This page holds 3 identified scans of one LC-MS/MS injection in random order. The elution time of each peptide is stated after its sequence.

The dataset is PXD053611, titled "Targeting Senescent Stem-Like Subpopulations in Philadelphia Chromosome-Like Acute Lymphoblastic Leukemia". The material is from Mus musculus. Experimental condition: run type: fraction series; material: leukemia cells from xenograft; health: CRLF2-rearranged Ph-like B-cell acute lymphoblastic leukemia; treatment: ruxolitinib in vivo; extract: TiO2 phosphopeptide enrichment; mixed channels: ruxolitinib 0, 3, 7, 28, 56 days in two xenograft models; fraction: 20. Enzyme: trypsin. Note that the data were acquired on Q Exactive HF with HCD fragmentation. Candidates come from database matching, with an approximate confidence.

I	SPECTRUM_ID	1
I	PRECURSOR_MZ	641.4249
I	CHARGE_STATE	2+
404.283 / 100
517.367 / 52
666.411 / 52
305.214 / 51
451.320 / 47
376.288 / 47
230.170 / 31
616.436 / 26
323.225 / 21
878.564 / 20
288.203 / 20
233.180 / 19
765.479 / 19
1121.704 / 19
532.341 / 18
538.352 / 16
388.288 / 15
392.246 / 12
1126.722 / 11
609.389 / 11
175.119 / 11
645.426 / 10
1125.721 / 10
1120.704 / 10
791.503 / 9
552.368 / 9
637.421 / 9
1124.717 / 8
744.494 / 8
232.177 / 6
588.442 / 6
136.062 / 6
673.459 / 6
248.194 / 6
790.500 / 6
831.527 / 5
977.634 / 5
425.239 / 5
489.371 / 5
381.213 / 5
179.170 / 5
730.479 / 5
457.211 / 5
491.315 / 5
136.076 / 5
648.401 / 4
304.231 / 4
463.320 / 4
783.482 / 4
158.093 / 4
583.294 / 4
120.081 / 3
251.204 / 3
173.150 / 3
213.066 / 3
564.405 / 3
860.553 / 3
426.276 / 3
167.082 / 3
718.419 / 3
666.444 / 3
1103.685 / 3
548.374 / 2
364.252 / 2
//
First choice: [+304.2071]-VLVGGTK[+304.2071] 99%
Peak identities:
451.320 → y1
552.368 → y2
609.389 → y3
666.411 → y4
765.479 → y5
878.564 → y6
404.283 → b1
517.367 → b2
616.436 → b3
673.459 → b4
730.479 → b5
831.527 → b6
648.401 → y4-H2O
860.553 → y6-H2O
376.288 → a1
489.371 → a2
588.442 → a3
305.214 → intact tag
RT: 61.4 min

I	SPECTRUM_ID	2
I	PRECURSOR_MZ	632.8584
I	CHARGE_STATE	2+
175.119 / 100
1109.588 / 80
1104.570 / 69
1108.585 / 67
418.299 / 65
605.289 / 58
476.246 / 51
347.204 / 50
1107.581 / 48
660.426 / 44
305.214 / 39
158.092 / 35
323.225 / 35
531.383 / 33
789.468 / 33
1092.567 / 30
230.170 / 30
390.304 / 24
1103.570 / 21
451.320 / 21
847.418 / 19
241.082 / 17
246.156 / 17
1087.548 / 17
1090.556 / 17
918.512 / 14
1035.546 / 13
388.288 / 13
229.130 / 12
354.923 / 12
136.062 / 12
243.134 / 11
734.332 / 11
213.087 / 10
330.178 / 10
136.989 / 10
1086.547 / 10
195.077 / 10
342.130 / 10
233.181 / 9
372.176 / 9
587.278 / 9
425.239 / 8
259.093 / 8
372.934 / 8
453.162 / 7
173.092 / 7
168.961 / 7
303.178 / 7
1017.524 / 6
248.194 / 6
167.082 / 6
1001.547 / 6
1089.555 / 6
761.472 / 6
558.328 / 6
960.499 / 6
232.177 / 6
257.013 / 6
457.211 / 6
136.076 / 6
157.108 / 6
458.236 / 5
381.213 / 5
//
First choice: [+304.2071]-LIEEETAR 99%
Peak identities:
175.119 → y1
246.156 → y2
347.204 → y3
476.246 → y4
605.289 → y5
734.332 → y6
847.418 → y7
418.299 → b1
531.383 → b2
660.426 → b3
789.468 → b4
918.512 → b5
157.108 → y1-H2O
158.092 → y1-NH3
229.130 → y2-NH3
330.178 → y3-NH3
458.236 → y4-H2O
587.278 → y5-H2O
1001.547 → b6-H2O
390.304 → a1
761.472 → a4
173.092 → int(TA)
241.082 → int(EE-H2O)
243.134 → int(IE)
259.093 → int(EE)
372.176 → int(IEE)
305.214 → intact tag
RT: 47.0 min

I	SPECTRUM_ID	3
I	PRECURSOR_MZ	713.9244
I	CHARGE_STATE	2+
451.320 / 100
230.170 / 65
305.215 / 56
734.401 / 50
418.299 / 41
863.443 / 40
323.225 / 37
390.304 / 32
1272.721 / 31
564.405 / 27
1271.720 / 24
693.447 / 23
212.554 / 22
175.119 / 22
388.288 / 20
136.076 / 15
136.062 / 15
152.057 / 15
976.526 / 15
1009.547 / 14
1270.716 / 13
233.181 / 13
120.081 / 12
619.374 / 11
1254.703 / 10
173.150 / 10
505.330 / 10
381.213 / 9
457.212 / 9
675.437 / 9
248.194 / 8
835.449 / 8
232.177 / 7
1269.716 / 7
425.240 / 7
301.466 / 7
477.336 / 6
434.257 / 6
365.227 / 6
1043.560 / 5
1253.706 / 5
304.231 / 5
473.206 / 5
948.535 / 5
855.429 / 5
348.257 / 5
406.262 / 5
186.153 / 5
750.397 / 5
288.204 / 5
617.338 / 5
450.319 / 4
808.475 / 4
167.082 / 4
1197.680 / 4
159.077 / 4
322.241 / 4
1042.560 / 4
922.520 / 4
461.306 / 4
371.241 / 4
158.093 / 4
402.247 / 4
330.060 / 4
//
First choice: [+304.2071]-LSNDEIK[+304.2071] 99%
Peak identities:
451.320 → y1
564.405 → y2
693.447 → y3
808.475 → y4
922.520 → y5
1009.547 → y6
418.299 → b1
505.330 → b2
619.374 → b3
734.401 → b4
863.443 → b5
976.526 → b6
675.437 → y3-H2O
390.304 → a1
477.336 → a2
835.449 → a5
948.535 → a6
305.215 → intact tag
RT: 53.4 min